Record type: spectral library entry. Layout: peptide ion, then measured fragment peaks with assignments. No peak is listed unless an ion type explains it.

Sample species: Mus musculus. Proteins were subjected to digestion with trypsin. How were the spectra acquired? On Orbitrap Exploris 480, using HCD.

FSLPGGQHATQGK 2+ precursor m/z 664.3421
110.071 : 6 "immonium H"
120.081 : 10 "immonium F"
129.102 : 9 "y1-H2O"
147.112 : 5 "y1"
201.122 : 4 "internal SL"
204.133 : 5 "y2"
207.111 : 5 "a2"
217.096 : 6 "b2-H2O"
235.108 : 15 "b2"
330.183 : 10 "b3-H2O"
433.235 : 5 "y4"
442.217 : 4 "y9++"
481.739 : 3 "y10-H2O++"
482.236 : 7 "y10-NH3++"
490.750 : 100 "y10++"
504.273 : 3 "y5"
547.292 : 16 "y11++"
641.334 : 3 "y6"
826.409 : 5 "y8"
883.435 : 12 "y9"
980.493 : 68 "y10"
Est. probability: 0.99

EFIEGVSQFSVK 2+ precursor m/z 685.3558
120.081 : 21 "immonium F"
129.102 : 12 "y1-H2O"
130.086 : 6 "y1-NH3"
147.113 : 16 "y1"
215.140 : 19 "internal IE-CO"
216.098 : 4 "internal SQ"
233.165 : 5 "internal FI-CO"
243.134 : 22 "internal IE"
246.181 : 6 "y2"
249.124 : 65 "a2"
259.109 : 14 "b2-H2O"
261.158 : 4 "internal FI"
277.119 : 62 "b2"
300.157 : 10 "internal IEG"
333.215 : 12 "y3"
372.191 : 18 "b3-H2O"
390.204 : 14 "b3"
480.282 : 16 "y4"
519.245 : 7 "b4"
558.262 : 5 "b5-H2O"
608.344 : 8 "y5"
657.323 : 5 "b6-H2O"
695.374 : 57 "y6"
794.440 : 14 "y7"
851.463 : 100 "y8"
962.500 : 19 "y9-H2O"
980.508 : 89 "y9"
1093.591 : 36 "y10"
Est. probability: 0.99

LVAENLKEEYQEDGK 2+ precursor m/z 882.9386
129.103 : 33 "y1-H2O"
147.113 : 20 "y1"
185.165 : 79 "a2"
186.124 : 8 "y2-H2O"
201.086 : 12 "internal AE"
204.135 : 80 "y2"
213.160 : 68 "b2"
228.134 : 7 "internal NL"
284.197 : 25 "b3"
315.128 : 31 "internal AEN"
319.161 : 43 "y3"
413.238 : 15 "b4"
428.216 : 7 "internal AENL"
448.208 : 26 "y4"
510.257 : 10 "b5-NH3"
527.285 : 13 "b5"
576.263 : 19 "y5"
640.365 : 24 "b6"
668.308 : 8 "y11-NH3++"
676.820 : 31 "y11++"
732.341 : 15 "y12-H2O++"
732.834 : 7 "y12-NH3++"
739.336 : 38 "y6"
741.345 : 28 "y12++"
767.851 : 10 "y13-H2O++"
768.351 : 19 "y13-NH3++"
776.859 : 100 "y13++"
826.391 : 33 "y14++"
868.370 : 32 "y7"
873.920 : 27 "p-H2O++"
874.429 : 61 "p-NH3++"
897.505 : 14 "b8"
997.412 : 79 "y8"
1026.554 : 17 "b9"
1125.502 : 73 "y9"
1189.606 : 10 "b10"
1238.590 : 27 "y10"
1335.604 : 13 "y11-NH3"
1352.646 : 38 "y11"
1446.690 : 11 "b12"
1481.684 : 19 "y12"
1535.683 : 13 "y13-NH3"
1552.718 : 37 "y13"
1561.741 : 23 "b13"
Est. probability: 0.99